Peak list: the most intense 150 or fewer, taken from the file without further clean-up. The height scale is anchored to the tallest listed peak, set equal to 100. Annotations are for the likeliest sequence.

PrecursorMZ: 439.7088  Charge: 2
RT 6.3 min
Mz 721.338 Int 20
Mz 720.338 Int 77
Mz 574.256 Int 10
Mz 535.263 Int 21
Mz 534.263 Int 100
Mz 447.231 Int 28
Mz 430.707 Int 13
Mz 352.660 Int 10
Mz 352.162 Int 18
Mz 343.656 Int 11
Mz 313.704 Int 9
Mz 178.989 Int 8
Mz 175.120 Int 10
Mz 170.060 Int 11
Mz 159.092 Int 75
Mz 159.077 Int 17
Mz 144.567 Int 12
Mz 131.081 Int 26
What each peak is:
175.120 → y(1) +R
447.231 → y(4) +NGT
534.263 → y(5) +S
720.338 → y(6) +W
159.077 → b(2) +GT
352.162 → y(6)-NH3++
131.081 → a(2)
430.707 → p-H2O++
159.092 → imm W
352.660 → y(6)-NH3++ isotope
535.263 → y(5) isotope
721.338 → y(6) isotope
Rank 1: GTWSNGTR, 0.99
Backbone bonds with an ion: 4 of 7; Order not shown by the fragments: G1-T2, N5-T7

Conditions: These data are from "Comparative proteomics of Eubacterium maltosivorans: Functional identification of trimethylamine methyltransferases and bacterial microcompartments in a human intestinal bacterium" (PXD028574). The sample was taken from Eubacterium maltosivorans. enzyme=trypsin. How were the spectra acquired? On Orbitrap Exploris 480, using HCD.